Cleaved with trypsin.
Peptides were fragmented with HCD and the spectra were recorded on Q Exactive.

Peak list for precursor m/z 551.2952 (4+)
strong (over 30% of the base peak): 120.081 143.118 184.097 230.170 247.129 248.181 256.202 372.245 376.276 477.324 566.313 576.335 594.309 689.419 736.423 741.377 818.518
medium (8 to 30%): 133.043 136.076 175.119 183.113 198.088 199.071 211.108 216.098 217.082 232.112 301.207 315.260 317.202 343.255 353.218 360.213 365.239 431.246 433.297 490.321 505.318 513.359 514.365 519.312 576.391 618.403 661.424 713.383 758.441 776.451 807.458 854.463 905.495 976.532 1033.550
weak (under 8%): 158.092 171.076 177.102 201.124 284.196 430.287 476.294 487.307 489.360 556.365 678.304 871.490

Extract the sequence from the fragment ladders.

Given a precursor m/z of 551.2952 and a charge of 4+, the neutral mass equals 2201.152 Da.

y ladder, read from the C-terminal end, beginning with water plus a proton (19.018):
y1 376.276: +357.258 = K(+229.16)
y2 477.324: +101.048 = T
y3 576.391: +99.067 = V
y4 736.423: +160.032 = C(+57.02)
y5 807.458: +71.035 = A
From the final y ion to the full peptide (MH+): 1394.70 = an unread stretch

b series, read from the N-terminus, starting from a proton (1.007):
b1 301.207: +300.200 = A with the terminal +229.16
b2 372.245: +71.038 = A
b3 519.312: +147.067 = F
b4 576.335: +57.023 = G
b5 689.419: +113.084 = L/I
b6 776.451: +87.032 = S
b7 905.495: +129.044 = E
b8 976.532: +71.037 = A
b9 1033.550: +57.018 = G

Joining the ladders at b 1033.550 and y 807.458: 362.16 = an unread stretch

Reading, N- to C-terminus: (+229.16)-AAFGLSEAG[gap 362.16]AC(+57.02)VTK(+229.16) (unresolved stretches are given as masses). Read L as L or I.

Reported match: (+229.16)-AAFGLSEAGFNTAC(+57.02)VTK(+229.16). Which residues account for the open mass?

The gap of 362.16 is FNT, calculated 362.159.
The whole peptide comes to 2201.156 Da, against 2201.152 measured.

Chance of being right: 99%
Marked peaks: 576.335: b4; 376.276: y1; 477.324: y2; 120.081: imm. F; 230.170: cleaved tag; 736.423: y4; 689.419: b5; 372.245: b2; 576.391: y3; 519.312: b3; 758.441: b6-H2O; 661.424: a5; 776.451: b6; 133.043: imm. C(cam); 807.458: y5; 1033.550: b9; 301.207: b1; 183.113: int. LS-H2O; 198.088: int. NT-H2O; 905.495: b7; 216.098: int. NT; 199.071: int. SE-H2O; 217.082: int. SE; 976.532: b8; 201.124: int. LS